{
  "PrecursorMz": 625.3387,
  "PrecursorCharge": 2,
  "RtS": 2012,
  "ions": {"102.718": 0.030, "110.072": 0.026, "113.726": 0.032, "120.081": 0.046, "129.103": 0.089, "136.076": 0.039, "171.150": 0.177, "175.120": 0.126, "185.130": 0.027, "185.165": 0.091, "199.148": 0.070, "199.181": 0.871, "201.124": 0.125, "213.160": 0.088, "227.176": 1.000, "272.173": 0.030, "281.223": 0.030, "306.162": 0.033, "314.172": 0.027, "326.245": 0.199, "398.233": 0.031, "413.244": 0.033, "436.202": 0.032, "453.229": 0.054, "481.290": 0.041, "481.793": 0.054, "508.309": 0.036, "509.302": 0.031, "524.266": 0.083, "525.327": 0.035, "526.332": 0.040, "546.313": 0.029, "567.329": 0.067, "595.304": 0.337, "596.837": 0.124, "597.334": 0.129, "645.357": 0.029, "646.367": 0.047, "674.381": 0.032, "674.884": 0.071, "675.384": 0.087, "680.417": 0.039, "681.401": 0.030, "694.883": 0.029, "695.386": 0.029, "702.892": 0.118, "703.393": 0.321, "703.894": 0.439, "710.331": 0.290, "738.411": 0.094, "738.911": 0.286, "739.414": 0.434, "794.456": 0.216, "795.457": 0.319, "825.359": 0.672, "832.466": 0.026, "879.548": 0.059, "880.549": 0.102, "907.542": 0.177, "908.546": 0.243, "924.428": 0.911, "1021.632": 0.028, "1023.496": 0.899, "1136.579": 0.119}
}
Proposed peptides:
- ILVVDDAAFMR	0.99
Elemental formula: C56H92N14O16S; Precursor error: +7.4 ppm; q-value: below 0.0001; Neutral mass: 1248.663 Da; Residues whose order the peaks leave open: none
Annotation:
120.081 → imm. F
175.120 → y1+
185.165 → internal LV-CO
199.181 → a2+
213.160 → internal LV
227.176 → b2+
306.162 → y2+
314.172 → internal VVD
326.245 → b3+
436.202 → y3-NH3+
453.229 → y3+
524.266 → y4+
595.304 → y5+
710.331 → y6+
825.359 → y7+
924.428 → y8+
1023.496 → y9+
1136.579 → y10+

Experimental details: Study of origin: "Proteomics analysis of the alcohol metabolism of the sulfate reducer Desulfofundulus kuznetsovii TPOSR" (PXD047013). This one is from Desulfofundulus sp. TPOSR. Recorded for this sample: strain: TPOSR (DSM 110707); genome: GCF_011393055.1; material: cells; treatment: lactate (20 mM) as electron donor; time: mid-exponential phase. Digestion protease: trypsin. Acquired on Orbitrap Exploris 480 with HCD.